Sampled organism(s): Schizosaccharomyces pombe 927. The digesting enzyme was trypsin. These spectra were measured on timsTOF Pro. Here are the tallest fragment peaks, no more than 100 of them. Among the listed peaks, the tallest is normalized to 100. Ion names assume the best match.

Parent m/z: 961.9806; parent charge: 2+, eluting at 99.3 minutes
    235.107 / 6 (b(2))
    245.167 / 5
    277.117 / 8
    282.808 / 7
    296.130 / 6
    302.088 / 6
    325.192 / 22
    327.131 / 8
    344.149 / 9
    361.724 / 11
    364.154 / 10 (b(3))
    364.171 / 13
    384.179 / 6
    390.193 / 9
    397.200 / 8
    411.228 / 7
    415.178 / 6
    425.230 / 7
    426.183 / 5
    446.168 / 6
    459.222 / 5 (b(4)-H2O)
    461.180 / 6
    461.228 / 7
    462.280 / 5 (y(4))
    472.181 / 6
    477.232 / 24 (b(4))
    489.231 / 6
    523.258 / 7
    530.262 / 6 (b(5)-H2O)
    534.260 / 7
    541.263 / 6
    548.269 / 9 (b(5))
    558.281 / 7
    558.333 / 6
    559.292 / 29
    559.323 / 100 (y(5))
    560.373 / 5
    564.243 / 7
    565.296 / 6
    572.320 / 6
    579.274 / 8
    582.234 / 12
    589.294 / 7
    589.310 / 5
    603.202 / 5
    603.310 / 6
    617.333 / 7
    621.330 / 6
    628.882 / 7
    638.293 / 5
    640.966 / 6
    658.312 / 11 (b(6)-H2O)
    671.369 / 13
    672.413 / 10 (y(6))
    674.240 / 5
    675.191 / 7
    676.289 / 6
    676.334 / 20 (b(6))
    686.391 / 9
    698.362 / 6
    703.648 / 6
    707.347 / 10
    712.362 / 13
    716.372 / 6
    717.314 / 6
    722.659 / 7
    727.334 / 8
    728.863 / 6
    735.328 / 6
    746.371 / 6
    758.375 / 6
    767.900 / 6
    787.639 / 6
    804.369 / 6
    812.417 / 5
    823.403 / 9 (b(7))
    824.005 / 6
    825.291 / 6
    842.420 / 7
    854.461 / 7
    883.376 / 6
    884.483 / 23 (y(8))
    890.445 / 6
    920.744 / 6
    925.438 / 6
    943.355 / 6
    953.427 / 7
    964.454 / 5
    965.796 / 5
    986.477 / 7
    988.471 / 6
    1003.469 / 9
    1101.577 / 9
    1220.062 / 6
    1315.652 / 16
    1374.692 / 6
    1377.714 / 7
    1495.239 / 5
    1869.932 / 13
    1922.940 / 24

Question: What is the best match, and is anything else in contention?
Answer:
1. SFELAQFTDPDLPPFAK, near certain, 99%

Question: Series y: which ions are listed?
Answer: y4, y5, y6 and y8.

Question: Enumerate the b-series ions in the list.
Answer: b2, b3, b4, b5, b6 and b7.

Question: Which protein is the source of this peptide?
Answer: L-type lectin-like domain-containing protein C4F6.05c (SPBC4F6.05c, O42707), residues 142 to 158.

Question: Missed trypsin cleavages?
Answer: Zero missed sites.